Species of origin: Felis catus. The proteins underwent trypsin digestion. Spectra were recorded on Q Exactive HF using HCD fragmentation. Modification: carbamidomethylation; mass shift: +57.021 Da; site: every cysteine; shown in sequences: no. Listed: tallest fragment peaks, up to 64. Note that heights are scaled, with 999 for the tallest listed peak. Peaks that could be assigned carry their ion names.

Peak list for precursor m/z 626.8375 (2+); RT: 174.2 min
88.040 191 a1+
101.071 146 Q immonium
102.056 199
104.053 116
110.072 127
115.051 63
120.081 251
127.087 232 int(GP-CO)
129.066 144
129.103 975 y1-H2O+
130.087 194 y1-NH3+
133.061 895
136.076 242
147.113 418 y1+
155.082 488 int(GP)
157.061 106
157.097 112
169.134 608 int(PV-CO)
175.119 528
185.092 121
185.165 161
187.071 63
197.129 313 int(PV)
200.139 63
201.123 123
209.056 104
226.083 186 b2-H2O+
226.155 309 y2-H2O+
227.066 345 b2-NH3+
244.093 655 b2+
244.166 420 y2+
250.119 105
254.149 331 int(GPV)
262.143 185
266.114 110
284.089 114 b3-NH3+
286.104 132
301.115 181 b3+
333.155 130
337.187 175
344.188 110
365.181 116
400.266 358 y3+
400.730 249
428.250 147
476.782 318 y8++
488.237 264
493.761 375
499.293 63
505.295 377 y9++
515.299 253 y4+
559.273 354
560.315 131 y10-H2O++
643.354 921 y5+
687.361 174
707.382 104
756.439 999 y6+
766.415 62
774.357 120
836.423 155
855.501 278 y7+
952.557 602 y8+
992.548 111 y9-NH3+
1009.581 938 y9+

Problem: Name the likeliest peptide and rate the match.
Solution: DQGPVIQDRPK
Est. probability: 99%

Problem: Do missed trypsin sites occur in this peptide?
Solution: Zero.